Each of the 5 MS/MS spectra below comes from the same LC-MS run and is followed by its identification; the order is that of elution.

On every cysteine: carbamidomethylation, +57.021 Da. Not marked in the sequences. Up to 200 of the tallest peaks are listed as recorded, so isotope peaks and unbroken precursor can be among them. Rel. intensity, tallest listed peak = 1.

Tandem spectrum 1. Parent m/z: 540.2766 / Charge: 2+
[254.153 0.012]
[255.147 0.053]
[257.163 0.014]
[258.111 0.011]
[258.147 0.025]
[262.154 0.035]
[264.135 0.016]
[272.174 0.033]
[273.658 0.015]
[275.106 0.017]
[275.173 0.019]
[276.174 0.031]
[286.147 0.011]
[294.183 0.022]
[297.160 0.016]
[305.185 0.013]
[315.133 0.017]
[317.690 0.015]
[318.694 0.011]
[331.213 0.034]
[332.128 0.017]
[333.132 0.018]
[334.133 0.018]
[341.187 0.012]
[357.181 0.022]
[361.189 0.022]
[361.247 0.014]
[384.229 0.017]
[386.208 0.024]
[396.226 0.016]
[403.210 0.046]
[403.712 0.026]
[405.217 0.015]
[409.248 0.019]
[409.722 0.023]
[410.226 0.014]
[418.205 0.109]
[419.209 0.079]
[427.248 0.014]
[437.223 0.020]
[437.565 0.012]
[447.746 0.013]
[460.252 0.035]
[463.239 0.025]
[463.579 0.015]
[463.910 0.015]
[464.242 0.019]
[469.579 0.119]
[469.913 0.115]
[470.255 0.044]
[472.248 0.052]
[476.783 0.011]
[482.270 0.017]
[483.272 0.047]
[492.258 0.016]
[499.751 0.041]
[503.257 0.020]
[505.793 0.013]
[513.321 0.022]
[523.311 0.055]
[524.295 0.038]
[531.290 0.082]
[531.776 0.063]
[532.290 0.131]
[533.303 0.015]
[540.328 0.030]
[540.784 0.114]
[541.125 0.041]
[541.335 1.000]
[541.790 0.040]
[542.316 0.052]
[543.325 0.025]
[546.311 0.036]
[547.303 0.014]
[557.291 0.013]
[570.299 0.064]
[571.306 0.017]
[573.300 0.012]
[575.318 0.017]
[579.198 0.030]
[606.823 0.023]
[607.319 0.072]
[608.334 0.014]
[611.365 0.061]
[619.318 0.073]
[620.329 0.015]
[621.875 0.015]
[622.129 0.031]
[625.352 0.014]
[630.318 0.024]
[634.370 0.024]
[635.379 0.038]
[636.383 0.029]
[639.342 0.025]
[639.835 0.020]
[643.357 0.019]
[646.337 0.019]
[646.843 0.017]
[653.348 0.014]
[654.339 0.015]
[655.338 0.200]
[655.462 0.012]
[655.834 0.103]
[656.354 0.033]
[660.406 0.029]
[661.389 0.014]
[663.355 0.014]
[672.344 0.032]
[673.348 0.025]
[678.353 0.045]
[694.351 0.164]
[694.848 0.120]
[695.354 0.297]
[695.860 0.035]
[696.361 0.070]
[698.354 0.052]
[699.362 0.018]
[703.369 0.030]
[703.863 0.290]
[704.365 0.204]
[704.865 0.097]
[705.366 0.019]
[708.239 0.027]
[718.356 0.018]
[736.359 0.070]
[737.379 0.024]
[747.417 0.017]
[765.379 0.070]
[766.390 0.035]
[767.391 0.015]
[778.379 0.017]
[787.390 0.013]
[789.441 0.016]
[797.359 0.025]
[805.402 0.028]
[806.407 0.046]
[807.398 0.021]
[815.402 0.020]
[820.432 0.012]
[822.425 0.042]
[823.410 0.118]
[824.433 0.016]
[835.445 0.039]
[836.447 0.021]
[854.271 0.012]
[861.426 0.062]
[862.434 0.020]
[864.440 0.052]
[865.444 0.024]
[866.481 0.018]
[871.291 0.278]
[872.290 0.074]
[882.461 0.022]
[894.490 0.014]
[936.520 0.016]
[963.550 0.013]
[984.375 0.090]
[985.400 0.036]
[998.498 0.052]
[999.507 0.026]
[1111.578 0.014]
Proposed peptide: GSLQYLGEGR (90%)
Formula: C46H74N14O16 | Error: -1.9 ppm | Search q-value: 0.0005 | Source protein: Uncharacterized protein (MXAN_2455, Q1D9J7)
Fragment assignments:
y3 361.189
y4 418.205
y5 531.290
y6 694.351
y7 822.425
b3 258.147
b4 386.208
y7-NH3 805.402
y9-NH3²⁺ 503.257
parent-NH3²⁺ 531.776

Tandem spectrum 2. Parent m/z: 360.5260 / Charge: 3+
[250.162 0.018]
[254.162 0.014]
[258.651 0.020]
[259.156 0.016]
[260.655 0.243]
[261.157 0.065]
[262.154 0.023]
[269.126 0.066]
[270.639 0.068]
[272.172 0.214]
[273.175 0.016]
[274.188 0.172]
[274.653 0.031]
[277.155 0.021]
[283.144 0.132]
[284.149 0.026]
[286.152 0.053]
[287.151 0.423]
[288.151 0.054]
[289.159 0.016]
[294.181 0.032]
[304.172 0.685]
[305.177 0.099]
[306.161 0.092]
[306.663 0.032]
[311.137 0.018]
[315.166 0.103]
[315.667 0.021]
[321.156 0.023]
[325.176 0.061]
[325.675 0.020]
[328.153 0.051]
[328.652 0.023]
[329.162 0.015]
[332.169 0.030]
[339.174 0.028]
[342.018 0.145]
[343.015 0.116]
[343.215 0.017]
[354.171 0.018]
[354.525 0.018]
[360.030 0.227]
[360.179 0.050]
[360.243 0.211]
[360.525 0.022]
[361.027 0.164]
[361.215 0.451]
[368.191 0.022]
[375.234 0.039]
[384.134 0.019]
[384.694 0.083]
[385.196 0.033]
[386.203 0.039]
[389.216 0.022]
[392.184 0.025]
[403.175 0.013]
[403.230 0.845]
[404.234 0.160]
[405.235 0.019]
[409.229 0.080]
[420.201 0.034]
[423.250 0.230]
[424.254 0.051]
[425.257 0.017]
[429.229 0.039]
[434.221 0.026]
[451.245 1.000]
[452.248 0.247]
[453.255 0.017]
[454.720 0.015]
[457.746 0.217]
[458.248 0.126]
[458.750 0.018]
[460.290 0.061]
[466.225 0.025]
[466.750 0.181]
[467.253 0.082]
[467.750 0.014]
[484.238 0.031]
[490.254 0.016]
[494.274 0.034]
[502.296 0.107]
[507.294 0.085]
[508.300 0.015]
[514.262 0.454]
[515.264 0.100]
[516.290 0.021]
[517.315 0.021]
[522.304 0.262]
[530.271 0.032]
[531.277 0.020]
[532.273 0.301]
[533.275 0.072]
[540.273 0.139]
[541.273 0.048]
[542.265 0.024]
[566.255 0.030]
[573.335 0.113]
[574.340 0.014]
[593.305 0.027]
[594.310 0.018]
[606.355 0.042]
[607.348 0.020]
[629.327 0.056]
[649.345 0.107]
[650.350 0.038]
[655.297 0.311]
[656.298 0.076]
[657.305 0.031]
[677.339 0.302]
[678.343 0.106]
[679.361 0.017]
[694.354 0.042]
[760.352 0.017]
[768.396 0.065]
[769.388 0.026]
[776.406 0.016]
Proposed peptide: FRFPEVER (99%)
Formula: C50H74N14O13 | Error: +0.2 ppm | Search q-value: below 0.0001 | Source protein: Probable ATP-binding protein YbiT (MXAN_3339, Q1D735)
Fragment assignments:
y3 403.230
y4 532.273
y5 629.327
y5²⁺ 315.166
y7²⁺ 466.750
b3 451.245
b4²⁺ 274.653
b5 677.339
b5²⁺ 339.174
b6 776.406
y2-H2O 286.152
y3-NH3 386.203
y4-H2O 514.262
y5-H2O²⁺ 306.161
y7-H2O²⁺ 457.746
b2-NH3 287.151
b3-NH3 434.221
a3 423.250
a5 649.345
parent-H2O³⁺ 354.525
parent³⁺ 360.525
internal RFPE 530.271
y5-H2O²⁺ iso1 306.663
y5²⁺ iso1 315.667
y3 iso1 404.234
y3 iso2 405.235
a3 iso1 424.254
a3 iso2 425.257
b3 iso1 452.248
b3 iso2 453.255
y7-H2O²⁺ iso1 458.248
y7-H2O²⁺ iso2 458.750
y7²⁺ iso1 467.253
y4-H2O iso1 515.264
internal RFPE iso1 531.277
y4 iso1 533.275
a5 iso1 650.350
b5 iso1 678.343

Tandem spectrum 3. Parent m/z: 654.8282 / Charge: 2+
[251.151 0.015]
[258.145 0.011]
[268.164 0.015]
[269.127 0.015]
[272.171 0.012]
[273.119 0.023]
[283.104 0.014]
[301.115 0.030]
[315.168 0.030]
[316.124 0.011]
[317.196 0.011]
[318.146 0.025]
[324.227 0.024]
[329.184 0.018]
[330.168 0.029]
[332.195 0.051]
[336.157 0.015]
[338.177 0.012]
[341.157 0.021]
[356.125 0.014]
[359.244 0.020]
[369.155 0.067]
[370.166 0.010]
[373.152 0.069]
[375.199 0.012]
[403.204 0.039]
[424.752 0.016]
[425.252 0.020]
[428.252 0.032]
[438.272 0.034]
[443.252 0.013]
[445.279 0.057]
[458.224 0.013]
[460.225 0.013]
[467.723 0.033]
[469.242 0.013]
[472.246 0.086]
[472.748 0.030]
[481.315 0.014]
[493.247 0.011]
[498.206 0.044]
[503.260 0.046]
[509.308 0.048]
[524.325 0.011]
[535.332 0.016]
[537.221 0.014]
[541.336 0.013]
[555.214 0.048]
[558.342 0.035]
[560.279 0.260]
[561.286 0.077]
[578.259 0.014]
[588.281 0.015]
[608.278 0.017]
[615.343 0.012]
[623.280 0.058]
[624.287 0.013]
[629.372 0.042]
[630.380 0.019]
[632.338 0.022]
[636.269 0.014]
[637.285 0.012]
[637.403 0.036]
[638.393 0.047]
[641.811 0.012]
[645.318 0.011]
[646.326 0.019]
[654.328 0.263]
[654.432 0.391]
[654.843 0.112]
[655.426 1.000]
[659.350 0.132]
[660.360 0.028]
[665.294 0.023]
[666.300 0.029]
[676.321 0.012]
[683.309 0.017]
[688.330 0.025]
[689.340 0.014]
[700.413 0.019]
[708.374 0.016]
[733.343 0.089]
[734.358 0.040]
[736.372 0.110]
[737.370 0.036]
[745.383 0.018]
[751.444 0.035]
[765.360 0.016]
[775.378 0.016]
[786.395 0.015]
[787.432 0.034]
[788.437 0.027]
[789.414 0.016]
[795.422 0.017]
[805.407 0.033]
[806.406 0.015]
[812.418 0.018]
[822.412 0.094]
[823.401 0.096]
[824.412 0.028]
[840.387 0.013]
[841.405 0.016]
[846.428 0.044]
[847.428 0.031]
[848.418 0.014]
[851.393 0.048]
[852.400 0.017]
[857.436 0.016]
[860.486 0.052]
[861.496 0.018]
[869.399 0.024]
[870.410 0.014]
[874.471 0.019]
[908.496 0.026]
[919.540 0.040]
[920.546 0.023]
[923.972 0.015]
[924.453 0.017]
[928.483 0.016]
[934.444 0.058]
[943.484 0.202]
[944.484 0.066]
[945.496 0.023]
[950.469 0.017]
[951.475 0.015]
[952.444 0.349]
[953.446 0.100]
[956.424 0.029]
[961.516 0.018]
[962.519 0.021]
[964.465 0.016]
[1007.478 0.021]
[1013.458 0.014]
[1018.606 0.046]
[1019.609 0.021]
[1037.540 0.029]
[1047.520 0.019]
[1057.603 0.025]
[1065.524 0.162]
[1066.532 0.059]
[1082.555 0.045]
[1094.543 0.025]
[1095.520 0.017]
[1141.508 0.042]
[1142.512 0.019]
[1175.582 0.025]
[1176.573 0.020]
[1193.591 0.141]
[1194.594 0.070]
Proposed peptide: KAEMYLSELQP (99%)
Formula: C58H93N13O19S | Error: -1.0 ppm | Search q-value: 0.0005 | Source protein: FHA domain/tetratricopeptide repeat protein (MXAN_2520, Q1D9D4)
Fragment assignments:
b3 329.184
b4 460.225
b5 623.280
b6 736.372
b7 823.401
b8 952.444
b9 1065.524
b10 1193.591
b7-H2O 805.407
b7-H2O²⁺ 403.204
b8-H2O 934.444
b8-H2O²⁺ 467.723
b9-H2O 1047.520
b10-H2O 1175.582
b10-H2O²⁺ 588.281
a6 708.374
a8 924.453
a9 1037.540
parent-NH3²⁺ 646.326
internal LSE 330.168
internal LSEL 443.252
internal SELQ 458.224
b5 iso1 624.287
b6 iso1 737.370
b7-H2O iso1 806.406
b7 iso1 824.412
b8 iso1 953.446
b9 iso1 1066.532
b10 iso1 1194.594

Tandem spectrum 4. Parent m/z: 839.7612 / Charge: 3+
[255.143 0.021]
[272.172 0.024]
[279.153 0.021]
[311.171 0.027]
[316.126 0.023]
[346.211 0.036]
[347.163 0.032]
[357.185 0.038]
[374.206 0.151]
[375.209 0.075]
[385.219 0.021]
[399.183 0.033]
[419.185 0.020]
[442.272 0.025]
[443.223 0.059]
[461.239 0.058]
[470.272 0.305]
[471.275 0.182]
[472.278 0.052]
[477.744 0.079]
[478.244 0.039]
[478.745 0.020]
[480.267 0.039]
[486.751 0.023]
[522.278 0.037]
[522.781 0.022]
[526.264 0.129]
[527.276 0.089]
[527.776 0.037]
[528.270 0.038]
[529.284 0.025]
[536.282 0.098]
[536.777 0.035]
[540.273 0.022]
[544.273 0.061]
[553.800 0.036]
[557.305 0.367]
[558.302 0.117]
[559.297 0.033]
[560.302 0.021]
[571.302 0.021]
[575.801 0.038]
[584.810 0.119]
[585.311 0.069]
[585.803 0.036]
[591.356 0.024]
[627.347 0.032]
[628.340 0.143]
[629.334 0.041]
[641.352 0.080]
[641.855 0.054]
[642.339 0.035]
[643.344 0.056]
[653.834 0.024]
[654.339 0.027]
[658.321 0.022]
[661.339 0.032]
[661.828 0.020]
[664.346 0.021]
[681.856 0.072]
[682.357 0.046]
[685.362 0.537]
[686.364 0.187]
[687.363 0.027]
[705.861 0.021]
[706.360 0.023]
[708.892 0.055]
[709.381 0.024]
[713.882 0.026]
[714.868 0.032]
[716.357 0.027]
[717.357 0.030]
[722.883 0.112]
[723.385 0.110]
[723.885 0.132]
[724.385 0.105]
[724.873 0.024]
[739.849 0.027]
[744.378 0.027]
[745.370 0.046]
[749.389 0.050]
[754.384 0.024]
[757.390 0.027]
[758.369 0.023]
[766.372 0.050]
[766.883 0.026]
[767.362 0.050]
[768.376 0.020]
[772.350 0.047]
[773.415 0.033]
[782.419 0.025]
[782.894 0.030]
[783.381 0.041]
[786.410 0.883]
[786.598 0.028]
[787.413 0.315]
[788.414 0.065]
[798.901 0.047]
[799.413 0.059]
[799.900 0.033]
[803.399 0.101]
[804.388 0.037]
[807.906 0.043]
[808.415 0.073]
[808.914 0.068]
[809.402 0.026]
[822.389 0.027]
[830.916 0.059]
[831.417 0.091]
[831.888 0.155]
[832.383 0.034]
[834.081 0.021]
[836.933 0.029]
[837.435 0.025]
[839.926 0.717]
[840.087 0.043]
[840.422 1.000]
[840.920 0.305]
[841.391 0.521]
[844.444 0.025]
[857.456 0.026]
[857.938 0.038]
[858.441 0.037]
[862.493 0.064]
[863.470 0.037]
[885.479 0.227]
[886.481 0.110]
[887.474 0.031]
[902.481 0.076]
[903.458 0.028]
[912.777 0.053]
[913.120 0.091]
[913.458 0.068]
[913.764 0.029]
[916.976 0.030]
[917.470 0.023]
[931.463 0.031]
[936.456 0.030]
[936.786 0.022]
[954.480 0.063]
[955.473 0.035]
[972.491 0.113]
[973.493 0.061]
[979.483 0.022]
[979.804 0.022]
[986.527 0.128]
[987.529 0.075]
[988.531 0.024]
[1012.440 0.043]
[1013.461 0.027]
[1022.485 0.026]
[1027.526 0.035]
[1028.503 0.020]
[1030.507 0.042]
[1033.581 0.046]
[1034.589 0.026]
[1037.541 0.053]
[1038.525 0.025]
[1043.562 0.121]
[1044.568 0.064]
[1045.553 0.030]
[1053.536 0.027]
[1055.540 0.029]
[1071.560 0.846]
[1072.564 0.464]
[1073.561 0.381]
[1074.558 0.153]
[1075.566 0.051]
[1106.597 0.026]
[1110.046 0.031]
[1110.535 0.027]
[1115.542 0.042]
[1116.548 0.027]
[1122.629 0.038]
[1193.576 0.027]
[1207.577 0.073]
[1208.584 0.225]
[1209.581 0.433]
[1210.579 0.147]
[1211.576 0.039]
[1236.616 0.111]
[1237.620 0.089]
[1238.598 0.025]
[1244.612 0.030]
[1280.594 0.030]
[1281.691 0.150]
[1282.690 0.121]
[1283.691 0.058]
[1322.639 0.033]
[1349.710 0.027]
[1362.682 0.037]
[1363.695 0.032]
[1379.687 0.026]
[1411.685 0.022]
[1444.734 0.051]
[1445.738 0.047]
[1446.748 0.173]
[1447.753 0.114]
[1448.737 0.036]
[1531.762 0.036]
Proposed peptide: RAHVVADLPFMSYQVSNQEAVR (90%)
Formula: C110H173N33O33S | Error: +0.9 ppm | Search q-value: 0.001 | Source protein: 3-methyl-2-oxobutanoate hydroxymethyltransferase (panB, Q1DAN9)
Fragment assignments:
y6 716.357
y7 803.399
y8 902.481
y9 1030.507
y10 1193.576
y12 1411.685
b7 749.389
b8 862.493
b9²⁺ 480.267
b10 1106.597
b10²⁺ 553.800
b13²⁺ 744.378
b14²⁺ 808.415
b15²⁺ 857.938
b18²⁺ 1022.485
y8-NH3²⁺ 443.223
b12-H2O²⁺ 653.834
b12-NH3²⁺ 654.339
b14-H2O²⁺ 799.413
parent-NH3³⁺ 834.081
b14²⁺ iso1 808.914
b15²⁺ iso1 858.441
Probably mixed in: MAGIRPTGSTVPLYSTVTGAPIDGR, charge 3, m/z 839.78; its peaks: y5 557.305, y6 628.340, y7 685.362, y8 786.410, y9 885.479, b10 972.491, y10 986.527, b11 1071.560, y11 1073.561, y12 1236.616, b13 1281.691, y13 1349.710, y14 1446.748

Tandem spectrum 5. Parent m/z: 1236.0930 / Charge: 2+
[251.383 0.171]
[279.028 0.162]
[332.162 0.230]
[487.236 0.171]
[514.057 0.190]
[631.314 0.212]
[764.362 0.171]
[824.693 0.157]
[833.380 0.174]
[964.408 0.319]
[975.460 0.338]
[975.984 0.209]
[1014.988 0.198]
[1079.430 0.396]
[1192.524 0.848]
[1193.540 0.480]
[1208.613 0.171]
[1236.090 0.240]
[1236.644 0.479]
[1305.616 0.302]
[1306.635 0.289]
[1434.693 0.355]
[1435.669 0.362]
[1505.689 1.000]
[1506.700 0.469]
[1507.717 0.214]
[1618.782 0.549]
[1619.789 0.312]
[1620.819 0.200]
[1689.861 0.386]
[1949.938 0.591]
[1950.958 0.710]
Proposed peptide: FSSLSPYALAEILDMSDAQQER (90%)
Formula: C107H167N27O38S | Error: +1.1 ppm | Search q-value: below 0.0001 | Source protein: Helicase HerA central domain-containing protein (MXAN_4539, Q1D3R6)
Fragment assignments:
y5 631.314
y7 833.380
y8 964.408
y9 1079.430
y10 1192.524
y11 1305.616
y13 1505.689
y14 1618.782
y17 1949.938
y17²⁺ 975.460
b7-H2O 764.362
b15-H2O 1620.819
parent²⁺ 1236.090
internal PYA 332.162
y13 iso1 1506.700
y14 iso1 1619.789
y17 iso1 1950.958

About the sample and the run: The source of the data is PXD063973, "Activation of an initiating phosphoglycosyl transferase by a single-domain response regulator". The sample comes from Myxococcus xanthus DK 1622. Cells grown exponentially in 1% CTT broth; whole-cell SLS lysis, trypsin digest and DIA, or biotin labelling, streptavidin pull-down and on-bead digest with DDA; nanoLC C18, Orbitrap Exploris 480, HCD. The sample: strain: DK1622 background; material: cells. Proteins were proteolysed with trypsin. The mass spectrometer used was Orbitrap Exploris 480, with HCD as the fragmentation method.